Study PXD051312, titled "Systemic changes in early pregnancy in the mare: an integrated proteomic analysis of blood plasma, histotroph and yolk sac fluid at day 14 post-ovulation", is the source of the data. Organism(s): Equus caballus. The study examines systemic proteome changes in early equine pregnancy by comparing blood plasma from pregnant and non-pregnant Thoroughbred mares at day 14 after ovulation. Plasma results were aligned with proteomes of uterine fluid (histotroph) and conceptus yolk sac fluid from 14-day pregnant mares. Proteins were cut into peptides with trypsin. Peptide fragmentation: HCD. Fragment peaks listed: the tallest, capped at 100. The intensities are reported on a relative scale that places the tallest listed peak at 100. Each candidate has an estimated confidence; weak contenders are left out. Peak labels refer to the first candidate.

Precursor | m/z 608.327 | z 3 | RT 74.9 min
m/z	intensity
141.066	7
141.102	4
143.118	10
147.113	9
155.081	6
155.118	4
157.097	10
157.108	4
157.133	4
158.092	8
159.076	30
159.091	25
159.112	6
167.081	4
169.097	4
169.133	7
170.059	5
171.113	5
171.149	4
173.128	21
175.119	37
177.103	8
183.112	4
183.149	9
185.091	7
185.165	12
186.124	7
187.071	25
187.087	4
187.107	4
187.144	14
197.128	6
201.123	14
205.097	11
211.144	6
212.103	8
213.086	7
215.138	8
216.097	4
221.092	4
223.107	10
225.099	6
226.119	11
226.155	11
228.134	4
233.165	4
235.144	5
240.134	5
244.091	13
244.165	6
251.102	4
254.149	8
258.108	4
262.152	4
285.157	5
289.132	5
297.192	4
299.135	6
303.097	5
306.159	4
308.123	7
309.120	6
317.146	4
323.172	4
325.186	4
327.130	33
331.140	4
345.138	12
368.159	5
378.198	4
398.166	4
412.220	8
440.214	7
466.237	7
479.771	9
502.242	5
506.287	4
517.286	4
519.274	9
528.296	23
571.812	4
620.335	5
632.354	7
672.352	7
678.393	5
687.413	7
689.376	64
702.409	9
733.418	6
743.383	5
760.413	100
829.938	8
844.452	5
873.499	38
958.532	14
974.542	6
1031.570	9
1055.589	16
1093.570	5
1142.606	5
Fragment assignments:
mz,ion
147.113,y1+
173.128,a2+
183.112,b2-H2O+
201.123,b2+
378.198,y4+
479.771,y9++
506.287,y5+
528.296,y10++
571.812,y11++
620.335,y6+
733.418,y7+
743.383,b14-NH3++
844.452,y8-NH3+
958.532,y9+
1055.589,y10+
1142.606,y11+
Best hit: LSYGFLSPPQLNKGSSK (confidence 0.99)
Bonds covered: 9 of 16
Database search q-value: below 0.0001
Taxon: Equus caballus
Precursor neutral mass: 1821.959 Da